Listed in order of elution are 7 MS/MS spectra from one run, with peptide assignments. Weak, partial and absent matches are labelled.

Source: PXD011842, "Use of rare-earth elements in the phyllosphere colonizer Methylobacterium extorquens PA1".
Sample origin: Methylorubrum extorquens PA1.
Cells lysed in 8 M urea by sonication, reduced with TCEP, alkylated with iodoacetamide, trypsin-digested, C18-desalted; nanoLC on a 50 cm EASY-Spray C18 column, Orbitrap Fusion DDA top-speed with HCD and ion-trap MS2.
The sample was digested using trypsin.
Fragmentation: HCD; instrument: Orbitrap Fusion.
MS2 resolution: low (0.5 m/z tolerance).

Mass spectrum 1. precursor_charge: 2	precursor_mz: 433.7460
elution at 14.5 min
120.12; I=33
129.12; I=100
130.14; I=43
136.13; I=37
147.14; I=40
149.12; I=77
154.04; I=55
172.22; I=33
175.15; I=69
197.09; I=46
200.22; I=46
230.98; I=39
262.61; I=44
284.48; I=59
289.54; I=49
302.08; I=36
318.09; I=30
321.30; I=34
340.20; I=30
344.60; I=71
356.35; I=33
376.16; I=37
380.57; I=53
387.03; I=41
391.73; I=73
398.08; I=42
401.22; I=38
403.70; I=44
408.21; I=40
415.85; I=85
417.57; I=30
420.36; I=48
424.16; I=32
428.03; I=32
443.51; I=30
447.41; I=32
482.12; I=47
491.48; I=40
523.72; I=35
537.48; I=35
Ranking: unidentified
Neutral mass: 865.477 Da

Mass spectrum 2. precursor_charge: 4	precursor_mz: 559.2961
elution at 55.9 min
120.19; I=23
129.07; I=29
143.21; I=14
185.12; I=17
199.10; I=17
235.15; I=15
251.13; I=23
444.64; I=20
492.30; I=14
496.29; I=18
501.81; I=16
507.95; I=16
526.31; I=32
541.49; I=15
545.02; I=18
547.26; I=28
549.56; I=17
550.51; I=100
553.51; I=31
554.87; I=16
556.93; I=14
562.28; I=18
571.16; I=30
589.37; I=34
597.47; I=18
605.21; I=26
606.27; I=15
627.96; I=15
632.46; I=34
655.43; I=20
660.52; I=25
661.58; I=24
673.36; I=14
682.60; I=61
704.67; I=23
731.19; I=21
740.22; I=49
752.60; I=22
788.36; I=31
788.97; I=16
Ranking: not identified
Neutral mass: 2233.155 Da

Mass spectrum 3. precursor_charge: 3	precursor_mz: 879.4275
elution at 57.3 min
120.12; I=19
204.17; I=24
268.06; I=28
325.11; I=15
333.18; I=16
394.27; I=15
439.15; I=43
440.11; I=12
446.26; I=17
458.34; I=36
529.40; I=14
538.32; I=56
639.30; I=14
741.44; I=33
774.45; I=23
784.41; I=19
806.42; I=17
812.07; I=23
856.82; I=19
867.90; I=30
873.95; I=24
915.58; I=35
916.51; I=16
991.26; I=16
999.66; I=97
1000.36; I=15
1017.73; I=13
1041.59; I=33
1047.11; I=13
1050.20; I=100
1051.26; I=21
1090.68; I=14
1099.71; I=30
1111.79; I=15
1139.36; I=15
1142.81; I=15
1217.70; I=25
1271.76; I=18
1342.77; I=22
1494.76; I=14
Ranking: unassigned
Neutral mass: 2635.261 Da

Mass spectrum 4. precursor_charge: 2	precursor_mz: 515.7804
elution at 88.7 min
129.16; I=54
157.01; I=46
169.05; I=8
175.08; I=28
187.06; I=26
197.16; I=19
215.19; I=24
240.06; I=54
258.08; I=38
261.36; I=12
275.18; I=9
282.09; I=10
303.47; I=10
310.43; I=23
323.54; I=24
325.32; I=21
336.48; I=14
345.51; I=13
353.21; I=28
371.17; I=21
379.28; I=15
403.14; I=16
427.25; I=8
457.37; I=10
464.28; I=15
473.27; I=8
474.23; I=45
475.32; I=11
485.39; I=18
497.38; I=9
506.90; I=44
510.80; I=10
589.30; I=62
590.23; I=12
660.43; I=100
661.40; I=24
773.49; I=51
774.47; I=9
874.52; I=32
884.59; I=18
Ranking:
* VSAIENLER (80%)
Neutral mass: 1029.546 Da
Annotation:
| m/z | ion |
|---|---|
| 157.01 | y1-H2O |
| 169.05 | b2-H2O |
| 175.08 | y1 |
| 187.06 | b2 |
| 240.06 | b3-H2O |
| 258.08 | b3 |
| 353.21 | b4-H2O |
| 371.17 | b4 |
| 457.37 | y8-H2O(2+) |
| 506.90 | p-H2O(2+) |
| 660.43 | y5 |
| 661.40 | y5 iso1 |
| 773.49 | y6 |
| 774.47 | y6 iso1 |

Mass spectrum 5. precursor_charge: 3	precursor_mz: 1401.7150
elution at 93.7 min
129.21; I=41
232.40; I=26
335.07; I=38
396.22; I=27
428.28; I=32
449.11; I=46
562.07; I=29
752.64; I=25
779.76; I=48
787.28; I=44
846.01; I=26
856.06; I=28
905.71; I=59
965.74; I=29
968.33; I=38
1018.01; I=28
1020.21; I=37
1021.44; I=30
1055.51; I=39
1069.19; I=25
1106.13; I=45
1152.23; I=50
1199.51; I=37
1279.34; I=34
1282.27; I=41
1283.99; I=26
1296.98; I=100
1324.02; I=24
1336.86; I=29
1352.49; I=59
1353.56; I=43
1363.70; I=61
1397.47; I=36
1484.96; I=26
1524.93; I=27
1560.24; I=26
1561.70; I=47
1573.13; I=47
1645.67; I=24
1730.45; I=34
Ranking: no peptide assigned
Neutral mass: 4202.123 Da

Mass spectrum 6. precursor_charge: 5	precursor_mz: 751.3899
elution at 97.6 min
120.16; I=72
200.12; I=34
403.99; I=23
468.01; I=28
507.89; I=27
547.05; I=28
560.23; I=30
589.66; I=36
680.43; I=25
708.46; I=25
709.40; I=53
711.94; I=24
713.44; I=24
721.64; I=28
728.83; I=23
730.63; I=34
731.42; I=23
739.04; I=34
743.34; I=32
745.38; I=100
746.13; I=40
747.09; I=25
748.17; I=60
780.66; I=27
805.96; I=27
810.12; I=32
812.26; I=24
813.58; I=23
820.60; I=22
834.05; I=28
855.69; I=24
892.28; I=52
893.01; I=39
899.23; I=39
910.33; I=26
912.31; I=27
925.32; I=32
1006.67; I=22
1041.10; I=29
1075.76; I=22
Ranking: no reliable match
Neutral mass: 3751.913 Da

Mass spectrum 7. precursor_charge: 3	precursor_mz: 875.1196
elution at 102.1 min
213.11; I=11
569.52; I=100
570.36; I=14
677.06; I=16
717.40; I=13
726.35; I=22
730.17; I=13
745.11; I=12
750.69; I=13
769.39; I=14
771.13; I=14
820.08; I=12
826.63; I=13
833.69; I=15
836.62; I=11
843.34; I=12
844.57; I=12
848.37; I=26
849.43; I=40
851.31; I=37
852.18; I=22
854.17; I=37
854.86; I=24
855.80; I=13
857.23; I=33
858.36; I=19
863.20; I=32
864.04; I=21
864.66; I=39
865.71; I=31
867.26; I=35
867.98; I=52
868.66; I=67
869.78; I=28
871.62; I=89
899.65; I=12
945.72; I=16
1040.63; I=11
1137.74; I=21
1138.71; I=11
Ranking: no peptide assigned
Neutral mass: 2622.337 Da